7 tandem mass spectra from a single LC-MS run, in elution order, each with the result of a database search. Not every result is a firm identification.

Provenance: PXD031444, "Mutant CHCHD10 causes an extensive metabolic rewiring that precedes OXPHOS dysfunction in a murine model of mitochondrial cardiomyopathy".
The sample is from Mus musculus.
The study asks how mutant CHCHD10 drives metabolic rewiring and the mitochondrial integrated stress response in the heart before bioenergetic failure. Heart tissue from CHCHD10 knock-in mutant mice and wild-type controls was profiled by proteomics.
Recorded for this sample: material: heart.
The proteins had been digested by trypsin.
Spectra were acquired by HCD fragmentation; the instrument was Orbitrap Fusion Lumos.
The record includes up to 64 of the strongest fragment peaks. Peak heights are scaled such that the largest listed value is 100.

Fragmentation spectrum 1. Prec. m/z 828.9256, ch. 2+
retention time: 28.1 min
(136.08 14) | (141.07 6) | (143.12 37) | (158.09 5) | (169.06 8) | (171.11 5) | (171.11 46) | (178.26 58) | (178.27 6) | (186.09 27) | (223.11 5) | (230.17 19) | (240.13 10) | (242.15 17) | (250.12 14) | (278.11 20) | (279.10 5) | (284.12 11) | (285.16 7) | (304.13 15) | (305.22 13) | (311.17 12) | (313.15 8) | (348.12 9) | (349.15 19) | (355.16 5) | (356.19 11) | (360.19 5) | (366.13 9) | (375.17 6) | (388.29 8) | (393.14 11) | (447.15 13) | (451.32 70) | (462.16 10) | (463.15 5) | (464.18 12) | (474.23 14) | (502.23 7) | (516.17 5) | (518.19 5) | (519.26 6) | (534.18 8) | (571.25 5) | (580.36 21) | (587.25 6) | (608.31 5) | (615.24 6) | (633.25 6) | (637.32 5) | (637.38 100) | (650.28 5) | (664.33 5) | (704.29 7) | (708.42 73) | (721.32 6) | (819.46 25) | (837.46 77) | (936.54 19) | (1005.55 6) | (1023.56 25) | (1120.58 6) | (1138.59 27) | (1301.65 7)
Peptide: AVANYDSVEAGEK(+304.21)
Match probability: 99%
Competing matches: none found
Mass error: +2.4 ppm; Taxon: Mus musculus; Neutral mass: 1655.837 Da
Assignments:
(136.08 14) "immonium Y" | (141.07 6) "?" | (143.12 37) "a2" | (158.09 5) "int AN-CO" | (169.06 8) "?" | (171.11 5) "?" | (171.11 46) "b2" | (178.26 58) "?" | (178.27 6) "?" | (186.09 27) "int AN" | (223.11 5) "?" | (230.17 19) "?" | (240.13 10) "?" | (242.15 17) "b3" | (250.12 14) "int NY-CO" | (278.11 20) "int NY" | (279.10 5) "int YD" | (284.12 11) "?" | (285.16 7) "int VAN" | (304.13 15) "?" | (305.22 13) "whole tag" | (311.17 12) "?" | (313.15 8) "?" | (348.12 9) "int YDS-H2O" | (349.15 19) "int ANY" | (355.16 5) "?" | (356.19 11) "b4" | (360.19 5) "?" | (366.13 9) "int YDS" | (375.17 6) "?" | (388.29 8) "?" | (393.14 11) "int NYD" | (447.15 13) "?" | (451.32 70) "y1" | (462.16 10) "?" | (463.15 5) "?" | (464.18 12) "int ANYD" | (474.23 14) "?" | (502.23 7) "b5-NH3" | (516.17 5) "?" | (518.19 5) "?" | (519.26 6) "b5" | (534.18 8) "?" | (571.25 5) "?" | (580.36 21) "y2" | (587.25 6) "?" | (608.31 5) "?" | (615.24 6) "?" | (633.25 6) "?" | (637.32 5) "?" | (637.38 100) "y3" | (650.28 5) "?" | (664.33 5) "?" | (704.29 7) "b7-NH3" | (708.42 73) "y4" | (721.32 6) "b7" | (819.46 25) "y5-H2O" | (837.46 77) "y5" | (936.54 19) "y6" | (1005.55 6) "y7-H2O" | (1023.56 25) "y7" | (1120.58 6) "y8-H2O" | (1138.59 27) "y8" | (1301.65 7) "y9"

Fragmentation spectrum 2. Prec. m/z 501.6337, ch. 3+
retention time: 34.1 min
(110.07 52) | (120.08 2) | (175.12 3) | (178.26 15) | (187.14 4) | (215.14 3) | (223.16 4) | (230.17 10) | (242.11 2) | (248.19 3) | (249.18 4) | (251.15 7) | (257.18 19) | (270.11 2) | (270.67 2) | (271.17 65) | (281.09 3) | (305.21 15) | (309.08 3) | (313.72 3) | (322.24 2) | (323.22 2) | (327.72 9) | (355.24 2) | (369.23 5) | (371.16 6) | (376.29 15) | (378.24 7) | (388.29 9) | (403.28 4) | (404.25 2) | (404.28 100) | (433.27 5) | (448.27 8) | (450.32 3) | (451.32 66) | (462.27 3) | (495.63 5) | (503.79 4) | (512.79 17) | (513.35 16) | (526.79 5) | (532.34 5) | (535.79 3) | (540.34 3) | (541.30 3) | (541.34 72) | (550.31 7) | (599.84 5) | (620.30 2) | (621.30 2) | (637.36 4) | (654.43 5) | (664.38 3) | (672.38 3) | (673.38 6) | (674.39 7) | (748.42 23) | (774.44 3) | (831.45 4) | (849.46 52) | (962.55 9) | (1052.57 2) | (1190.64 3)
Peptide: (+304.21)-VHLTD(-18.01)AEK(+304.21)
Match probability: 75%
Competing matches: (+304.21)-VHLTDAE(-18.01)K(+304.21) (10%)
Neutral mass: 1501.879 Da
Assignments, taking the likeliest candidate:
(110.07 52) "immonium H" | (120.08 2) "?" | (175.12 3) "?" | (178.26 15) "?" | (187.14 4) "int LT-CO" | (215.14 3) "int LT" | (223.16 4) "int HL-CO" | (230.17 10) "?" | (242.11 2) "?" | (248.19 3) "?" | (249.18 4) "?" | (251.15 7) "int HL" | (257.18 19) "?" | (270.11 2) "int TD(-18.01)A" | (270.67 2) "?" | (271.17 65) "b2²⁺" | (281.09 3) "?" | (305.21 15) "whole tag" | (309.08 3) "?" | (313.72 3) "?" | (322.24 2) "?" | (323.22 2) "?" | (327.72 9) "b3²⁺" | (355.24 2) "?" | (369.23 5) "b4-H2O²⁺" | (371.16 6) "?" | (376.29 15) "a1" | (378.24 7) "b4²⁺" | (388.29 9) "?" | (403.28 4) "?" | (404.25 2) "?" | (404.28 100) "b1" | (433.27 5) "?" | (448.27 8) "?" | (450.32 3) "?" | (451.32 66) "y1" | (462.27 3) "b6²⁺" | (495.63 5) "prec-H2O³⁺" | (503.79 4) "?" | (512.79 17) "?" | (513.35 16) "a2" | (526.79 5) "b7²⁺" | (532.34 5) "?" | (535.79 3) "?" | (540.34 3) "?" | (541.30 3) "y7-H2O²⁺" | (541.34 72) "b2" | (550.31 7) "y7²⁺" | (599.84 5) "?" | (620.30 2) "?" | (621.30 2) "?" | (637.36 4) "?" | (654.43 5) "b3" | (664.38 3) "?" | (672.38 3) "?" | (673.38 6) "?" | (674.39 7) "?" | (748.42 23) "y4" | (774.44 3) "?" | (831.45 4) "y5-H2O" | (849.46 52) "y5" | (962.55 9) "y6" | (1052.57 2) "b7" | (1190.64 3) "?"

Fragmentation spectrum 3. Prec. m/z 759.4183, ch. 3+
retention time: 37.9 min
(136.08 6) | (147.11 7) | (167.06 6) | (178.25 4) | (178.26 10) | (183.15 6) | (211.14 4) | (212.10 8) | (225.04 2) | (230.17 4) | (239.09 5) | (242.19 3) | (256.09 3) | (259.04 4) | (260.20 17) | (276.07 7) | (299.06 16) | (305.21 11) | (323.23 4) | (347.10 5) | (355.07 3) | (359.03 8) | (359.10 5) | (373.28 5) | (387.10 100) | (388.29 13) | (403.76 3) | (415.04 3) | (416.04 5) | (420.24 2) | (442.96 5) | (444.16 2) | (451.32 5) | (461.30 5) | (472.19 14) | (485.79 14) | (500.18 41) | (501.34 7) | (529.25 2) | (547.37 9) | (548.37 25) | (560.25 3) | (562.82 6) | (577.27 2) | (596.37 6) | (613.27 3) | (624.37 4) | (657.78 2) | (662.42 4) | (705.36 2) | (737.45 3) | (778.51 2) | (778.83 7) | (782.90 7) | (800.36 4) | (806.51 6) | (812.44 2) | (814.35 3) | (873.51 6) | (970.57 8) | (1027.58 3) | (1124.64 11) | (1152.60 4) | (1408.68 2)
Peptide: AC(+57.02)DPIYK(+304.21)PGPPNNPK(+304.21)
Match probability: 99%
Competing matches: none found
Mass error: +2.2 ppm; Neutral mass: 2275.233 Da
Assignments:
(136.08 6) "immonium Y" | (147.11 7) "?" | (167.06 6) "?" | (178.25 4) "?" | (178.26 10) "?" | (183.15 6) "?" | (211.14 4) "?" | (212.10 8) "?" | (225.04 2) "?" | (230.17 4) "?" | (239.09 5) "?" | (242.19 3) "?" | (256.09 3) "?" | (259.04 4) "?" | (260.20 17) "?" | (276.07 7) "?" | (299.06 16) "?" | (305.21 11) "whole tag" | (323.23 4) "?" | (347.10 5) "b3" | (355.07 3) "?" | (359.03 8) "?" | (359.10 5) "?" | (373.28 5) "?" | (387.10 100) "?" | (388.29 13) "?" | (403.76 3) "?" | (415.04 3) "?" | (416.04 5) "?" | (420.24 2) "?" | (442.96 5) "?" | (444.16 2) "b4" | (451.32 5) "y1" | (461.30 5) "?" | (472.19 14) "?" | (485.79 14) "y6²⁺" | (500.18 41) "?" | (501.34 7) "?" | (529.25 2) "?" | (547.37 9) "?" | (548.37 25) "y2" | (560.25 3) "?" | (562.82 6) "y8²⁺" | (577.27 2) "?" | (596.37 6) "?" | (613.27 3) "?" | (624.37 4) "?" | (657.78 2) "?" | (662.42 4) "y3" | (705.36 2) "?" | (737.45 3) "?" | (778.51 2) "?" | (778.83 7) "?" | (782.90 7) "?" | (800.36 4) "?" | (806.51 6) "?" | (812.44 2) "?" | (814.35 3) "?" | (873.51 6) "y5" | (970.57 8) "y6" | (1027.58 3) "y7" | (1124.64 11) "y8" | (1152.60 4) "b7" | (1408.68 2) "?"

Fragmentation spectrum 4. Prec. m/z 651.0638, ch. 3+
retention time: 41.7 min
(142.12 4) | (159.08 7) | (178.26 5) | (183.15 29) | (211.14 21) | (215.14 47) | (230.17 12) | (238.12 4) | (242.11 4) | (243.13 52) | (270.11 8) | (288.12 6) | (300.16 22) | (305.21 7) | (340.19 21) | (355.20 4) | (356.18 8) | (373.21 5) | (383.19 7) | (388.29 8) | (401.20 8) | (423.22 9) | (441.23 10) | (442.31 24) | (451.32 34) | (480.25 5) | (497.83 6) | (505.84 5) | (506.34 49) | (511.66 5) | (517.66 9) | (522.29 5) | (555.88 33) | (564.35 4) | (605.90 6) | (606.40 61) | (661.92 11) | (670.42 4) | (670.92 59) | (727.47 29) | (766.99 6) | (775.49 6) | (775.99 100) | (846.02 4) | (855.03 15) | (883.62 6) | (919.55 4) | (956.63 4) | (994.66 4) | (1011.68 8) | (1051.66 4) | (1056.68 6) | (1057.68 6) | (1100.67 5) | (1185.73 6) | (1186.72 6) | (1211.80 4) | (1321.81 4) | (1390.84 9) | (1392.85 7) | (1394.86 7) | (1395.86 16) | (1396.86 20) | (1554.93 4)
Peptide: IEGTPLETVQK(+304.21)K(+304.21)
Match probability: 99%
Competing matches: none found
Mass error: +2.5 ppm; Taxon: Mus musculus; Neutral mass: 1950.170 Da
Assignments:
(142.12 4) "?" | (159.08 7) "int GT" | (178.26 5) "?" | (183.15 29) "int PL-CO" | (211.14 21) "int PL" | (215.14 47) "a2" | (230.17 12) "?" | (238.12 4) "?" | (242.11 4) "?" | (243.13 52) "b2" | (270.11 8) "int EGT-H2O" | (288.12 6) "int EGT" | (300.16 22) "b3" | (305.21 7) "whole tag" | (340.19 21) "int PLE" | (355.20 4) "?" | (356.18 8) "?" | (373.21 5) "a4" | (383.19 7) "b4-H2O" | (388.29 8) "?" | (401.20 8) "b4" | (423.22 9) "?" | (441.23 10) "int TPLE" | (442.31 24) "y2²⁺" | (451.32 34) "y1" | (480.25 5) "b5-H2O" | (497.83 6) "y3-NH3²⁺" | (505.84 5) "?" | (506.34 49) "y3²⁺" | (511.66 5) "?" | (517.66 9) "?" | (522.29 5) "?" | (555.88 33) "y4²⁺" | (564.35 4) "?" | (605.90 6) "?" | (606.40 61) "y5²⁺" | (661.92 11) "y6-H2O²⁺" | (670.42 4) "?" | (670.92 59) "y6²⁺" | (727.47 29) "y7²⁺" | (766.99 6) "y8-H2O²⁺" | (775.49 6) "?" | (775.99 100) "y8²⁺" | (846.02 4) "y10-H2O²⁺" | (855.03 15) "y10²⁺" | (883.62 6) "y2" | (919.55 4) "y11²⁺" | (956.63 4) "?" | (994.66 4) "y3-NH3" | (1011.68 8) "y3" | (1051.66 4) "?" | (1056.68 6) "?" | (1057.68 6) "?" | (1100.67 5) "?" | (1185.73 6) "?" | (1186.72 6) "?" | (1211.80 4) "y5" | (1321.81 4) "?" | (1390.84 9) "?" | (1392.85 7) "?" | (1394.86 7) "?" | (1395.86 16) "?" | (1396.86 20) "?" | (1554.93 4) "?"

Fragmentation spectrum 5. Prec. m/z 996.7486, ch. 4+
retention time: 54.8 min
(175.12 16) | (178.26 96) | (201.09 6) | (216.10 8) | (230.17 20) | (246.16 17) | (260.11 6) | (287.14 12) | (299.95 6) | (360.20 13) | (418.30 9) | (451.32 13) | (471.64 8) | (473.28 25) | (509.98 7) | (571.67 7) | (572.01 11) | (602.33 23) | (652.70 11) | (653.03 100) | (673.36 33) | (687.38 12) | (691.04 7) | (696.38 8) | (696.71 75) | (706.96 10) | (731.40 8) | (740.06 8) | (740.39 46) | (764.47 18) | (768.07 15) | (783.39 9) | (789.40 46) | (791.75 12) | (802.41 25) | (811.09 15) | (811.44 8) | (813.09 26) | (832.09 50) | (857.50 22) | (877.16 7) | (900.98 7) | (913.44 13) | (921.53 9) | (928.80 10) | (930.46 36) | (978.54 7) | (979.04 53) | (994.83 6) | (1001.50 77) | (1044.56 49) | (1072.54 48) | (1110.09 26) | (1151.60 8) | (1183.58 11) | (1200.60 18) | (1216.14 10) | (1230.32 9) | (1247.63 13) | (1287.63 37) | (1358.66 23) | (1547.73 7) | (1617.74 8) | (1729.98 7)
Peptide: (+304.21)-K(+304.21)K(+304.21)QDDADQDMMM(+15.99)AGMASQAAQEAELNAR as its M+1 isotope
Match probability: 85%
Competing matches: (+304.21)-K(+304.21)K(+304.21)QDDADQDMMMAGM(+15.99)ASQAAQEAELNAR as its M+1 isotope (5%)
Taxon: Mus musculus; Neutral mass: 3982.965 Da (M+1 peak)
Assignments, taking the likeliest candidate:
(175.12 16) "y1" | (178.26 96) "?" | (201.09 6) "int EA" | (216.10 8) "int SQ" | (230.17 20) "?" | (246.16 17) "y2" | (260.11 6) "int AGM" | (287.14 12) "int ASQ" | (299.95 6) "?" | (360.20 13) "y3" | (418.30 9) "?" | (451.32 13) "?" | (471.64 8) "b4³⁺" | (473.28 25) "y4" | (509.98 7) "b5³⁺" | (571.67 7) "?" | (572.01 11) "b7³⁺" | (602.33 23) "y5" | (652.70 11) "?" | (653.03 100) "b9³⁺" | (673.36 33) "y6" | (687.38 12) "?" | (691.04 7) "?" | (696.38 8) "?" | (696.71 75) "b10³⁺" | (706.96 10) "b4²⁺" | (731.40 8) "?" | (740.06 8) "?" | (740.39 46) "b11³⁺" | (764.47 18) "b5²⁺" | (768.07 15) "?" | (783.39 9) "?" | (789.40 46) "b12³⁺" | (791.75 12) "?" | (802.41 25) "y7" | (811.09 15) "?" | (811.44 8) "?" | (813.09 26) "b13³⁺" | (832.09 50) "b14³⁺" | (857.50 22) "b7²⁺" | (877.16 7) "?" | (900.98 7) "?" | (913.44 13) "y8-NH3" | (921.53 9) "b8²⁺" | (928.80 10) "?" | (930.46 36) "y8" | (978.54 7) "?" | (979.04 53) "b9²⁺" | (994.83 6) "b19³⁺" | (1001.50 77) "y9" | (1044.56 49) "b10²⁺" | (1072.54 48) "y10" | (1110.09 26) "b11²⁺" | (1151.60 8) "?" | (1183.58 11) "?" | (1200.60 18) "y11" | (1216.14 10) "?" | (1230.32 9) "?" | (1247.63 13) "b14²⁺" | (1287.63 37) "y12" | (1358.66 23) "y13" | (1547.73 7) "?" | (1617.74 8) "?" | (1729.98 7) "?"

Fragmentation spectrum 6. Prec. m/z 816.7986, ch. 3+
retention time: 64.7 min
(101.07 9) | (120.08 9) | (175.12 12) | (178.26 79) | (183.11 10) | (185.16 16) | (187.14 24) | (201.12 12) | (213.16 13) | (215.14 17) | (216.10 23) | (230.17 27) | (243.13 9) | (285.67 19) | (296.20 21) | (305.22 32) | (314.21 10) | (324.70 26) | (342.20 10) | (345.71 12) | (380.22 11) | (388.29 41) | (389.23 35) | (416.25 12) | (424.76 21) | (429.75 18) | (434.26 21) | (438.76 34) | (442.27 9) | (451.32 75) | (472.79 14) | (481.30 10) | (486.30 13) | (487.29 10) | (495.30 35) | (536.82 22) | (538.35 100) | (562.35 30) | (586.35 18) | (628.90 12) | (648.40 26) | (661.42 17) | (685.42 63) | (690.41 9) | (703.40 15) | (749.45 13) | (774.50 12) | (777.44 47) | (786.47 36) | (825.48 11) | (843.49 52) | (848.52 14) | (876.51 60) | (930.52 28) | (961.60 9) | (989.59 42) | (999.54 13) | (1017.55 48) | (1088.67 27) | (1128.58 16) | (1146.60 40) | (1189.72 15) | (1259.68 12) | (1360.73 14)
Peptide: SQK(+304.21)EVLVTIESSGTFSK(+304.21)
Match probability: 99%
Competing matches: none found
Mass error: -1.2 ppm; Taxon: Mus musculus; Neutral mass: 2447.374 Da
Assignments:
(101.07 9) "immonium Q" | (120.08 9) "immonium F" | (175.12 12) "?" | (178.26 79) "?" | (183.11 10) "int VT-H2O" | (185.16 16) "int VL-CO" | (187.14 24) "int TI-CO" | (201.12 12) "int VT" | (213.16 13) "int VL" | (215.14 17) "int TI" | (216.10 23) "b2" | (230.17 27) "?" | (243.13 9) "int IE" | (285.67 19) "?" | (296.20 21) "int LVT-H2O" | (305.22 32) "whole tag" | (314.21 10) "int LVT" | (324.70 26) "b3²⁺" | (342.20 10) "int EVL" | (345.71 12) "?" | (380.22 11) "b4-H2O²⁺" | (388.29 41) "?" | (389.23 35) "b4²⁺" | (416.25 12) "?" | (424.76 21) "?" | (429.75 18) "b5-H2O²⁺" | (434.26 21) "?" | (438.76 34) "b5²⁺" | (442.27 9) "?" | (451.32 75) "y1" | (472.79 14) "?" | (481.30 10) "?" | (486.30 13) "b6-H2O²⁺" | (487.29 10) "?" | (495.30 35) "b6²⁺" | (536.82 22) "?" | (538.35 100) "y2" | (562.35 30) "int K(+304.21)E" | (586.35 18) "b8-H2O²⁺" | (628.90 12) "?" | (648.40 26) "b3" | (661.42 17) "int K(+304.21)EV" | (685.42 63) "y3" | (690.41 9) "int QK(+304.21)E" | (703.40 15) "?" | (749.45 13) "a4" | (774.50 12) "int K(+304.21)EVL" | (777.44 47) "b4" | (786.47 36) "y4" | (825.48 11) "y5-H2O" | (843.49 52) "y5" | (848.52 14) "a5" | (876.51 60) "b5" | (930.52 28) "y6" | (961.60 9) "a6" | (989.59 42) "b6" | (999.54 13) "b16²⁺" | (1017.55 48) "y7" | (1088.67 27) "b7" | (1128.58 16) "y8-H2O" | (1146.60 40) "y8" | (1189.72 15) "b8" | (1259.68 12) "y9" | (1360.73 14) "y10"

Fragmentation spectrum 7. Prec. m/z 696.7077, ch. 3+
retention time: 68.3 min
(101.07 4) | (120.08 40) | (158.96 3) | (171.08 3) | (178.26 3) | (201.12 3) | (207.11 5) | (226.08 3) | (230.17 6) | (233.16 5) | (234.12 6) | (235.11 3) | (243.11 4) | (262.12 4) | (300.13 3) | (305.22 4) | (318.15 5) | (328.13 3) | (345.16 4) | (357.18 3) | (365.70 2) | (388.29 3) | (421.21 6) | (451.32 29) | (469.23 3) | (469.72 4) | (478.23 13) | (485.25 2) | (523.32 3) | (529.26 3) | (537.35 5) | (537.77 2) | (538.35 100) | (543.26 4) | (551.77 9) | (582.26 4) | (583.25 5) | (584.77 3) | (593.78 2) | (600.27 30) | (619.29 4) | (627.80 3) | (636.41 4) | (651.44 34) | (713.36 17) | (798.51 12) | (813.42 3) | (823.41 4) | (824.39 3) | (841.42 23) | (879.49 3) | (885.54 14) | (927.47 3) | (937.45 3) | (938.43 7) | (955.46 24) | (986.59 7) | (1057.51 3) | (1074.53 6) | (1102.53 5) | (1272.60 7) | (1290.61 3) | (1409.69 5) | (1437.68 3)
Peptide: QREADIQNFTSFISK(+304.21)
Match probability: 99%
Competing matches: none found
Mass error: +1.9 ppm; Taxon: Mus musculus; Neutral mass: 2087.101 Da
Assignments:
(101.07 4) "a1" | (120.08 40) "immonium F" | (158.96 3) "?" | (171.08 3) "?" | (178.26 3) "?" | (201.12 3) "int IS" | (207.11 5) "int SF-CO" | (226.08 3) "?" | (230.17 6) "?" | (233.16 5) "?" | (234.12 6) "b4-H2O²⁺" | (235.11 3) "int SF" | (243.11 4) "int QN" | (262.12 4) "int NF" | (300.13 3) "?" | (305.22 4) "whole tag" | (318.15 5) "?" | (328.13 3) "?" | (345.16 4) "?" | (357.18 3) "b6²⁺" | (365.70 2) "?" | (388.29 3) "?" | (421.21 6) "b7²⁺" | (451.32 29) "y1" | (469.23 3) "b8-H2O²⁺" | (469.72 4) "b8-NH3²⁺" | (478.23 13) "b8²⁺" | (485.25 2) "b4" | (523.32 3) "?" | (529.26 3) "?" | (537.35 5) "?" | (537.77 2) "?" | (538.35 100) "y2" | (543.26 4) "b9-NH3²⁺" | (551.77 9) "b9²⁺" | (582.26 4) "b5-H2O" | (583.25 5) "b5-NH3" | (584.77 3) "?" | (593.78 2) "b10-NH3²⁺" | (600.27 30) "b5" | (619.29 4) "?" | (627.80 3) "?" | (636.41 4) "?" | (651.44 34) "y3" | (713.36 17) "b6" | (798.51 12) "y4" | (813.42 3) "a7" | (823.41 4) "b7-H2O" | (824.39 3) "b7-NH3" | (841.42 23) "b7" | (879.49 3) "?" | (885.54 14) "y5" | (927.47 3) "a8" | (937.45 3) "b8-H2O" | (938.43 7) "b8-NH3" | (955.46 24) "b8" | (986.59 7) "y6" | (1057.51 3) "?" | (1074.53 6) "a9" | (1102.53 5) "b9" | (1272.60 7) "b11-H2O" | (1290.61 3) "b11" | (1409.69 5) "a12" | (1437.68 3) "b12"